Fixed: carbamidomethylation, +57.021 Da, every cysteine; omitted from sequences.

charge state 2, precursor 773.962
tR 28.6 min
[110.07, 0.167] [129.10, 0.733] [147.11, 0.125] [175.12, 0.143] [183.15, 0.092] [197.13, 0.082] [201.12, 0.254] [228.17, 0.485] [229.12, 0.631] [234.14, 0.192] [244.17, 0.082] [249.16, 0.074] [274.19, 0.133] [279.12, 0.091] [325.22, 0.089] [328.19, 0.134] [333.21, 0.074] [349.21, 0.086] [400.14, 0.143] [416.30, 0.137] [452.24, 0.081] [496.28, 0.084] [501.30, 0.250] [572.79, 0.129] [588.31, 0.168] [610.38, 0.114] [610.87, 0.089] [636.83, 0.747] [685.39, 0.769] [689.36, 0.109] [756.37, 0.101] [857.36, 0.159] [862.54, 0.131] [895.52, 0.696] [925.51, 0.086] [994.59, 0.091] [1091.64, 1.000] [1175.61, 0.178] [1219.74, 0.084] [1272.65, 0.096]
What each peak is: y1-H2O (129.10), y1 (147.11), int. PV (197.13), a2 (201.12), int. VK (228.17), b2 (229.12), y2 (234.14), int. VKP (325.22), b3 (328.19), y3 (333.21), y5 (501.30), y12(2+) (610.38), y7 (685.39), b8 (862.54), y9 (895.52), y10 (994.59), y11 (1091.64), y12 (1219.74)
Candidate peptides: {"EVVKPVPIPSPAVSK": 0.99}
Elemental formula: C72H123N17O20
Share of listed intensity explained: 65%
Cleavages seen: 10 of 14
From protein: PDZ and LIM domain 5 (PDLIM5, A0A3Q1N6S6)
Organism: Bos taurus

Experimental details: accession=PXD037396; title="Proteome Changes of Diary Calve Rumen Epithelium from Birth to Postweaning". Species sampled: Bos taurus. Sample conditions: strain: Holstein; material: rumen epithelium. The enzyme used for digestion was trypsin. These are HCD spectra acquired on Q Exactive HF.